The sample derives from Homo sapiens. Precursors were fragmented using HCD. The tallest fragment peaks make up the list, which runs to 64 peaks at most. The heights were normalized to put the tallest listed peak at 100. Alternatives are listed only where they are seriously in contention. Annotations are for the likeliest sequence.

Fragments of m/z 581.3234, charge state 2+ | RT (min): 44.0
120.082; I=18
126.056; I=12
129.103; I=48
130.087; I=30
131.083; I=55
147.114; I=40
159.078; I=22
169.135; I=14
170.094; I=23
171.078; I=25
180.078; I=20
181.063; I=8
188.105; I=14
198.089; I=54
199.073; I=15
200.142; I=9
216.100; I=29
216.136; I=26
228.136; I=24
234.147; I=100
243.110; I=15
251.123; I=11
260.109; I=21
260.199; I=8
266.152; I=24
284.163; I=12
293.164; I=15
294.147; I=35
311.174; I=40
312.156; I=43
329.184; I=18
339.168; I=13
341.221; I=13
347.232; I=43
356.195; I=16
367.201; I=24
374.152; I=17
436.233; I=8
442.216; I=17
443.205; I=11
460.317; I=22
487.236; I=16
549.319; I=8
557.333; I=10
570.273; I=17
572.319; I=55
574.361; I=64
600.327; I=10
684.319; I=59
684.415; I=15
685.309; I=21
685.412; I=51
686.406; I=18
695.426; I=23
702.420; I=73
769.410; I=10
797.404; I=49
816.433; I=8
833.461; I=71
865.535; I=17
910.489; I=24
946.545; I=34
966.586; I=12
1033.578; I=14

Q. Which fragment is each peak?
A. y1-H2O 129.103, y1-NH3 130.087, y1 147.114, a2 188.105, b2-H2O 198.089, b2-NH3 199.073, int. NL-CO 200.142, b2 216.100, y2-H2O 216.136, int. NL 228.136, y2 234.147, int. QN 243.110, int. MQ 260.109, b3-H2O 311.174, b3-NH3 312.156, b3 329.184, int. NLL 341.221, y3 347.232, int. QNL 356.195, int. MQN 374.152, b4-H2O 442.216, y4 460.317, int. IMQN 487.236, y5-NH3 557.333, b5-H2O 570.273, p-H2O++ 572.319, y5 574.361, b6-H2O 684.319, y6-H2O 684.415, b6-NH3 685.309, y6 702.420, b7-H2O 797.404, y7-NH3 816.433, y7 833.461, b8-H2O 910.489, y8 946.545, y9 1033.578

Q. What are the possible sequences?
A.
1) QSIMQNLLSK, 99%

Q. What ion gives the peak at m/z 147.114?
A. It is y1 at m/z 147.114: the last residue (K), charge 1+.

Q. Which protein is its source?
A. Peroxisomal biogenesis factor 19 (PEX19, P40855), residues 176 to 185.

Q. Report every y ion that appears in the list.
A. y1, y2, y3, y4, y5, y6, y7, y8 and y9.

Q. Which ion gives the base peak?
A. The peak at m/z 234.147 comes from y2, that is, the last 2 residues (SK), charge 1+.